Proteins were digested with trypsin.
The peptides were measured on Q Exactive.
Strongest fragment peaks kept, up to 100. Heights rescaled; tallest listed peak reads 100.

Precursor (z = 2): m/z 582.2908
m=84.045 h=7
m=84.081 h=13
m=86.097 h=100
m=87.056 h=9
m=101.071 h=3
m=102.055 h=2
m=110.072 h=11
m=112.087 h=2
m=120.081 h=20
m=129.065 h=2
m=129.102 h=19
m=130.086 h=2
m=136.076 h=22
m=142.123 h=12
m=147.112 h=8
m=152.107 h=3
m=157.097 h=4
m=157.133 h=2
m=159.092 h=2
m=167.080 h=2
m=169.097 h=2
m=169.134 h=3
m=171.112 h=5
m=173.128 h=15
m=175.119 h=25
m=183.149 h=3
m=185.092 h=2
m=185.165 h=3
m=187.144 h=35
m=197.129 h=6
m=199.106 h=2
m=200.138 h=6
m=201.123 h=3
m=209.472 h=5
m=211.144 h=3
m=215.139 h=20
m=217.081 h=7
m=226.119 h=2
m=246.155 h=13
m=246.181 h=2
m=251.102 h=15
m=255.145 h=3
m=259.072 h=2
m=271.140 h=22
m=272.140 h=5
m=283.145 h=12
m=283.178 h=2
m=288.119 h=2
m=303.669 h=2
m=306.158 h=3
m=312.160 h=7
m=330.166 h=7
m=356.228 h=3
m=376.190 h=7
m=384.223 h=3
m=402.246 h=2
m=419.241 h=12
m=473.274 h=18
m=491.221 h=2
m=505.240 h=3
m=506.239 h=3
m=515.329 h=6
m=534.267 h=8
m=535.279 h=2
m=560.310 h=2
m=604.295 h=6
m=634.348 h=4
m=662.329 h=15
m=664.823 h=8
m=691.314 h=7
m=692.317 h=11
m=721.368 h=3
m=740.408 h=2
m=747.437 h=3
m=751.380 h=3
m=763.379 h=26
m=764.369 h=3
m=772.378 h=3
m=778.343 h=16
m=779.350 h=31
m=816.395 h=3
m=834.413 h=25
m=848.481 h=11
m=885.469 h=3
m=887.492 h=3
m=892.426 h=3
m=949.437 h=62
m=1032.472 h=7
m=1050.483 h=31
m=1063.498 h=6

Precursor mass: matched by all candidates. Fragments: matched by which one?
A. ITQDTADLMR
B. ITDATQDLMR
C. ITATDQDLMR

Answer: B, ITDATQDLMR.

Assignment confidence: 99%
Assigned peaks: imm. L/I = 86.097; y8 = 949.437; a2 = 187.144; y9 = 1050.483; y6 = 763.379; y7 = 834.413; y1 = 175.119; b2 = 215.139; y5 = 662.329; y3 = 419.241; y4 = 534.267; internal TD = 217.081; y9-H2O = 1032.472; imm. Q-NH3 = 84.045; b3-H2O = 312.160; b3 = 330.166; b2-H2O = 197.129; y2 = 306.158; y7-H2O = 816.395; imm. Q = 101.071; imm. R-NH3 = 112.087; internal TDA = 288.119